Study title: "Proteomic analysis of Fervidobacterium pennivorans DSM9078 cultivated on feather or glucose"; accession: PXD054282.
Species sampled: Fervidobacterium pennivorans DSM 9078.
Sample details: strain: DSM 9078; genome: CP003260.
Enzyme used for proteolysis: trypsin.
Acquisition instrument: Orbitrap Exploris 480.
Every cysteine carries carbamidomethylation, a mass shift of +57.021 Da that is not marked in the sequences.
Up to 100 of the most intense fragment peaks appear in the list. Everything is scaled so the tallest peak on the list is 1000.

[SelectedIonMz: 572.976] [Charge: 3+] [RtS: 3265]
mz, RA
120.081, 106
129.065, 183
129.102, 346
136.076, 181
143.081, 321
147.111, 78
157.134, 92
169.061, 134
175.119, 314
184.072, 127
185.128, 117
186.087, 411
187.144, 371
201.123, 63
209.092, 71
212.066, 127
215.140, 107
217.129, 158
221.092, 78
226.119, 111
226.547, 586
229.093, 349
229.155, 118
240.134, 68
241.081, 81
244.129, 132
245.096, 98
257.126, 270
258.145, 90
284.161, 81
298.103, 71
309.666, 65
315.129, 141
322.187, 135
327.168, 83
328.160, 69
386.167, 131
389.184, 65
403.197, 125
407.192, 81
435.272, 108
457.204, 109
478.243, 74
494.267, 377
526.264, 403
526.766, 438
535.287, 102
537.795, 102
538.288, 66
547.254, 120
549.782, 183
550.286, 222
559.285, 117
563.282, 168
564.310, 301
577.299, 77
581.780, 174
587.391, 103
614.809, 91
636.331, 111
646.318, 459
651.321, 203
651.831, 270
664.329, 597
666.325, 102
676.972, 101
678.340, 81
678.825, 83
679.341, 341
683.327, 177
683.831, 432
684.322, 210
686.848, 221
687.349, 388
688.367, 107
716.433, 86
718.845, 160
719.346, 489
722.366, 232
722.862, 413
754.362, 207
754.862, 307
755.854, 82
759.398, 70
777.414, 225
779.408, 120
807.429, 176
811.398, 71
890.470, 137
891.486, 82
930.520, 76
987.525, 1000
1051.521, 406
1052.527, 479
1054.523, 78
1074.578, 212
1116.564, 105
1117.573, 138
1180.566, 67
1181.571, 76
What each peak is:
147.111  y1+
587.391  y5+
716.433  y6+
930.520  y8+
1074.578  y10+
537.795  y10++
688.367  y13++
229.093  b2+
129.102  y1-H2O+
258.145  y2-NH3+
212.066  b2-NH3+
Ranking:
#1 NNISTLSGDVEALKQK | probable
Modifications: none
Calculated monoisotopic mass: 1715.9054 Da
Share of listed intensity explained: 9%
Bonds covered: 7 of 15
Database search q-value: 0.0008
Protein: S-layer protein (Ferpe_1133, H9UCJ1)
Location: 393-408
Observed mass: 1715.906 Da